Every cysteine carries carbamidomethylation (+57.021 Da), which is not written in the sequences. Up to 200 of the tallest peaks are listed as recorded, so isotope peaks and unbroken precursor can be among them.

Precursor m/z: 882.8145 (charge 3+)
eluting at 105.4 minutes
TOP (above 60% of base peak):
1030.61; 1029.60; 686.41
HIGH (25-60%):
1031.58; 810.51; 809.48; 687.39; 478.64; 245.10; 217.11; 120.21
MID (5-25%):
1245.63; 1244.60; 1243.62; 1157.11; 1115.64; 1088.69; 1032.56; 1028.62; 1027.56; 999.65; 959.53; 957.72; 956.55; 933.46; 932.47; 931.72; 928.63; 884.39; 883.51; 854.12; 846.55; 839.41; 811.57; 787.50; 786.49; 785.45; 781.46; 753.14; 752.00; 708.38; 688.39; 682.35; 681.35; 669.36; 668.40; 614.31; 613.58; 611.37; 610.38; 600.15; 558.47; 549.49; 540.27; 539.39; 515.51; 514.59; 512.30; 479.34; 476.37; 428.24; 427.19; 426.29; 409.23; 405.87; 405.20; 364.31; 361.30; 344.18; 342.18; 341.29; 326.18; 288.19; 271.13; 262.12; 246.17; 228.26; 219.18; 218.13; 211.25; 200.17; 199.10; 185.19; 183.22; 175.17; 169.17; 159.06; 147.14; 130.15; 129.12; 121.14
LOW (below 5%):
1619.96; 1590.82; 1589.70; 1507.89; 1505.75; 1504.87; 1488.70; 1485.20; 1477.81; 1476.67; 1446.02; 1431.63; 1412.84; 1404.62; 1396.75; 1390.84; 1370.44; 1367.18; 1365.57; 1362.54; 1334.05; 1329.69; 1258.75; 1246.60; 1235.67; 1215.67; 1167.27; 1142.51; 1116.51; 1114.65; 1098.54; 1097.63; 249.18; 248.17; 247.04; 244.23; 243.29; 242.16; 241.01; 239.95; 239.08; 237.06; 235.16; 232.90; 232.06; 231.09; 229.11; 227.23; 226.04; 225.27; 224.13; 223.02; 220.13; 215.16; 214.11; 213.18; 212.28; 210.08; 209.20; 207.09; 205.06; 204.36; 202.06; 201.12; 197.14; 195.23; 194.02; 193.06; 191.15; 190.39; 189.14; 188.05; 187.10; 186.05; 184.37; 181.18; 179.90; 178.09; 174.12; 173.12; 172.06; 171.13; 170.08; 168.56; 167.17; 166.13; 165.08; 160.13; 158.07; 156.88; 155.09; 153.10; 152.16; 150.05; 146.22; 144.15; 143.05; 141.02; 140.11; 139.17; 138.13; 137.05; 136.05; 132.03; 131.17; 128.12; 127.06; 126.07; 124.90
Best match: RTPALAAQFASEFNIPFVPLDTLK 99%
Modified residues: none
Chemical formula: C124H192N30O34
Share of listed intensity explained: 38%
Backbone bonds with an ion: 17 of 23
Organism: Mycolicibacterium smegmatis
Labelled peaks: 120.21 = imm. F, 129.12 = a1 or y1-18, 147.14 = y1, 242.16 = y2-18, 341.29 = b7(2+), 344.18 = y3-17 or y6(2+), 361.30 = y3, 405.20 = b8(2+), 409.23 = b4-17, 426.29 = b4, 476.37 = y4, 478.64 = b9(2+), 515.51 = y9(2+), 539.39 = b5, 610.38 = b6, 668.40 = y6-18, 669.36 = y6-17, 681.35 = b7, 686.41 = y6, 687.39 = y6 M+1, 785.45 = y7, 809.48 = b8 or b15(2+), 810.51 = y14(2+), 932.47 = y8, 956.55 = b9, 1027.56 = b10, 1029.60 = y9, 1114.65 = b11, 1243.62 = b12, 1390.84 = b13

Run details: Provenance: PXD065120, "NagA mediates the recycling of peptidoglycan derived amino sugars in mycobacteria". Sample from Mycolicibacterium smegmatis. Experimental condition: material: whole cells; medium: Middlebrook 7H9; time: mid-exponential phase (OD600 0.8); genotype: nagA deletion mutant. Protease used: trypsin. The spectra were recorded on Orbitrap Fusion. Fragment tolerance: 0.5 m/z.